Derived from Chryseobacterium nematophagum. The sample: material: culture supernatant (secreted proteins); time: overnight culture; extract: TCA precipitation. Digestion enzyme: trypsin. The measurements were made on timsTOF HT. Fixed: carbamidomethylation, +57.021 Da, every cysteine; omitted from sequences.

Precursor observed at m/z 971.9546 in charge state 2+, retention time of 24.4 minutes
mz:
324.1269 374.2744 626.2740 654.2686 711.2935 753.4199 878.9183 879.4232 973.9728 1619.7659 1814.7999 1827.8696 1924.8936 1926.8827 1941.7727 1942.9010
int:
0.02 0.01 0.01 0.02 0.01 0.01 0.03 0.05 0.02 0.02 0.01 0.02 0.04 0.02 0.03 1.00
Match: DAHGCIGSAGYTYSQ[Deamidated]VKK
Confidence in the match: strong, 85%
Alternative assignments: nothing close
Monoisotopic mass: 1941.8891 Da; Mass error: +2.9 ppm; Backbone bonds with an ion: 7 of 17; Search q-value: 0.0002; Observed mass: 1941.895 Da; Order not fixed by the main ion series: G4-I6, S8-T12, Y13-Q15, V16-K18
Fragment matches:
- b3, 324.1269
- y3, 374.2744
- a6, 626.2740
- b6, 654.2686
- b7, 711.2935
- y6, 753.4199
- y16^2, 878.9183
- y16^2 iso1, 879.4232
- y15, 1619.7659
- y17, 1827.8696
- precursor, 1942.9010